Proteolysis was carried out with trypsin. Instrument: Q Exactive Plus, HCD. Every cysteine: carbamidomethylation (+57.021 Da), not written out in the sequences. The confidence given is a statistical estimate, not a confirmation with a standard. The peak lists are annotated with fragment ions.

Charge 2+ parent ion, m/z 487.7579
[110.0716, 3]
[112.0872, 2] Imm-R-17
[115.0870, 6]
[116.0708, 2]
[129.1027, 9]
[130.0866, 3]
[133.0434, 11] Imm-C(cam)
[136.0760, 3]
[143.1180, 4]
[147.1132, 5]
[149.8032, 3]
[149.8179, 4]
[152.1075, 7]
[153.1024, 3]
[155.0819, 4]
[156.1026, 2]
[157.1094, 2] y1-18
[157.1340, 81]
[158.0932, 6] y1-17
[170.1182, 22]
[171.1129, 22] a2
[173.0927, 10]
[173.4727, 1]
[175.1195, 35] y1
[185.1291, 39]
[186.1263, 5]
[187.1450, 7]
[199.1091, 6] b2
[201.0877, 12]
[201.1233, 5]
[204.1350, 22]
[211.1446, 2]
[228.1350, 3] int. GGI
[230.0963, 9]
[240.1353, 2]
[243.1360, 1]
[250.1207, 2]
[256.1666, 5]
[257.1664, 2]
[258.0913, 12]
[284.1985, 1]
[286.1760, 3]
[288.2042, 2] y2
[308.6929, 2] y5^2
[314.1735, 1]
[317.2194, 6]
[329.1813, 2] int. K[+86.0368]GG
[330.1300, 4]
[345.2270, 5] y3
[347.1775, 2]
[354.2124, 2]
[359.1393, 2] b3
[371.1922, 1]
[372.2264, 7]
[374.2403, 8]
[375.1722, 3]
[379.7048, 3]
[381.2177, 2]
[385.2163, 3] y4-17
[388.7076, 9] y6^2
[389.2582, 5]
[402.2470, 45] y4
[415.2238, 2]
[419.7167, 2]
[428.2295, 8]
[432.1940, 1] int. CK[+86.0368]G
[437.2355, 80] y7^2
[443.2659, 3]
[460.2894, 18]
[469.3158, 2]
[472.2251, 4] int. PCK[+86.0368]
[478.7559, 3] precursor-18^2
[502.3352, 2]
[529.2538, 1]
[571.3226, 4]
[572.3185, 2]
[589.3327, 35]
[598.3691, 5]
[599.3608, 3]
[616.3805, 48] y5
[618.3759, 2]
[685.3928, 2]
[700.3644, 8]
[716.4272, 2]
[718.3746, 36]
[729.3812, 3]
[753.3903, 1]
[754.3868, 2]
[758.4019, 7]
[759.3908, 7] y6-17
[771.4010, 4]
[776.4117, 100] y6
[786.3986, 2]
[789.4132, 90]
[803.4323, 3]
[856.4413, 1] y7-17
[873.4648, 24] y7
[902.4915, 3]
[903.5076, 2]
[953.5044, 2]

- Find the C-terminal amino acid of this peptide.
  Residue: arginine (R).

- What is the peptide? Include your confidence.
  TPCK[+86.0368]GGIR
Chance of being right: 90%

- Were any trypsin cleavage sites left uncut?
  Missed sites: 0.

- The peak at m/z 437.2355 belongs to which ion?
  The m/z 437.2355 peak is y7^2, meaning the last 7 residues (PCKGGIR), charge 2+.